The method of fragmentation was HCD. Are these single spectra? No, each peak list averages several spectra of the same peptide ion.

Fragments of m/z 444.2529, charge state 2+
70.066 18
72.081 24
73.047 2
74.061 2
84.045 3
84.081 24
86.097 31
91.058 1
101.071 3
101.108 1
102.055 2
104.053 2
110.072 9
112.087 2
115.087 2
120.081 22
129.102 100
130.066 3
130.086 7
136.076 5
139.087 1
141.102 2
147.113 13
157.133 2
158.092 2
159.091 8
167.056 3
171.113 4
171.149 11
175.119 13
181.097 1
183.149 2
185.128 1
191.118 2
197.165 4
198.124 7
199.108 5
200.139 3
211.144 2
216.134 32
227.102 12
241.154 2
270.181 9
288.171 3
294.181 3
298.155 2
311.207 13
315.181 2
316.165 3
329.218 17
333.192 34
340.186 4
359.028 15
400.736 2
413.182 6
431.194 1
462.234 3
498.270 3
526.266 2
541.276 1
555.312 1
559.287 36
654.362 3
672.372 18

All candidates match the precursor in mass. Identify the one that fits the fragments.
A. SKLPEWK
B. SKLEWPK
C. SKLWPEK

A, SKLPEWK.

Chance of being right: 99%
Matched peaks:
mz,ion
70.066,P immonium
84.045,E-H2O immonium
84.081,K-NH3 immonium
86.097,L/I immonium
101.108,K immonium
102.055,E immonium
129.102,y1-H2O
130.086,y1-NH3
147.113,y1
159.091,W immonium
183.149,LP-CO internal
198.124,b2-H2O
199.108,b2-NH3
211.144,LP internal
216.134,b2
227.102,PE internal
311.207,b3-H2O
315.181,y2-H2O
316.165,y2-NH3
329.218,b3
333.192,y2
340.186,LPE internal
400.736,y6²⁺
413.182,PEW internal
462.234,y3
526.266,LPEW internal
541.276,y4-H2O
555.312,b5
559.287,y4
654.362,y5-H2O
672.372,y5